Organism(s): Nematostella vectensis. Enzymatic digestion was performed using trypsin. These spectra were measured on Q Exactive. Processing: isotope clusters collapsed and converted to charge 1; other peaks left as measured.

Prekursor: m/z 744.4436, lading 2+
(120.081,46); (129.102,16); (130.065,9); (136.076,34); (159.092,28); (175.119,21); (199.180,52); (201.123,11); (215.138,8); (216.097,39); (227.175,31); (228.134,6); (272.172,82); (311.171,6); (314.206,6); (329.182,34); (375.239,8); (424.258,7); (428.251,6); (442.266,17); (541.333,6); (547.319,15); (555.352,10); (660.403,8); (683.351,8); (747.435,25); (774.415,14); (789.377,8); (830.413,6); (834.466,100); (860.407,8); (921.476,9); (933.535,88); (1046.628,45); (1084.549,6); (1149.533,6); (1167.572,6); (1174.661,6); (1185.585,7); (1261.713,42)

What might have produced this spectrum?
#1 LISQLVSSITASLR, probability 0.99

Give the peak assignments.
834.466 (y(8)) | 933.535 (y(9)) | 199.180 (a(2)) | 1046.628 (y(10)) | 1261.713 (y(12)) | 216.097 (internal SQ) | 329.182 (internal ISQ) | 227.175 (b(2)) | 747.435 (y(7)) | 175.119 (y(1)) | 442.266 (b(4)) | 547.319 (y(5)) | 201.123 (internal IS) | 555.352 (b(5)) | 215.138 (internal IT) | 660.403 (y(6)) | 375.239 (y(3)) | 424.258 (b(4)-H2O) | 314.206 (b(3)) | 311.171 (internal ISQ-H2O) | 428.251 (internal SQLV)